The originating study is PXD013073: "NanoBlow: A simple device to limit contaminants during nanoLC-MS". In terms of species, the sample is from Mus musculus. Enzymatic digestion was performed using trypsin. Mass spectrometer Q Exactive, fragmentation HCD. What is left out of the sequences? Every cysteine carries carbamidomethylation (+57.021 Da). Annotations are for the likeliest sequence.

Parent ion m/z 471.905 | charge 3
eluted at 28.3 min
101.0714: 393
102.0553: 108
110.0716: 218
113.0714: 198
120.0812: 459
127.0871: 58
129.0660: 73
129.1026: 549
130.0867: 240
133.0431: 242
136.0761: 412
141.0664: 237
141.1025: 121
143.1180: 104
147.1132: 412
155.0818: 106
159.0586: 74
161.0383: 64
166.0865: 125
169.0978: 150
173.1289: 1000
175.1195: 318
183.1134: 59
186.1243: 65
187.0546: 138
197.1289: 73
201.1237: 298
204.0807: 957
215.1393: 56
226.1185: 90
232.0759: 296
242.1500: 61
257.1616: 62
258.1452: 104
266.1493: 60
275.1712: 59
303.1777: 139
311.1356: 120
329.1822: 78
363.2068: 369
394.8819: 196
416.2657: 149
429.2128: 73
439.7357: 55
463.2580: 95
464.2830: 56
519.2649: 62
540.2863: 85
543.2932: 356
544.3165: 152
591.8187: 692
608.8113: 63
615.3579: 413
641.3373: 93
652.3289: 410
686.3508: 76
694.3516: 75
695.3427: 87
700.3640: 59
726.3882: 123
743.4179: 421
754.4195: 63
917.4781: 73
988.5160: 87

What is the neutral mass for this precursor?
1412.693 Da, where the mass equals 3 times (m/z − 1.00728).

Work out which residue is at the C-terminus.
That is lysine (K).

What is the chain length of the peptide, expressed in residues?
Length: 12 residues.

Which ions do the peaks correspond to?
147.1132 is y1 +K; 275.1712 is y2 +Q; 540.2863 is y4 +HQ; 641.3373 is y5 +T; 754.4195 is y6 +L; 917.4781 is y7 +Y; 988.5160 is y8 +A; 543.2932 is y9++ +P; 591.8187 is y10++ +P; 394.8819 is y10+++; 232.0759 is b2 +CA; 129.1026 is y1-H2O; 130.0867 is y1-NH3; 257.1616 is y2-H2O; 258.1452 is y2-NH3; 133.0431 is a1; 204.0807 is a2; 266.1493 is int APP; 429.2128 is int PPAY; 101.0714 is imm(Q); 110.0716 is imm(H); 136.0761 is imm(Y)

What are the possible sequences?
1) CAPPAYLTHQQK - 99%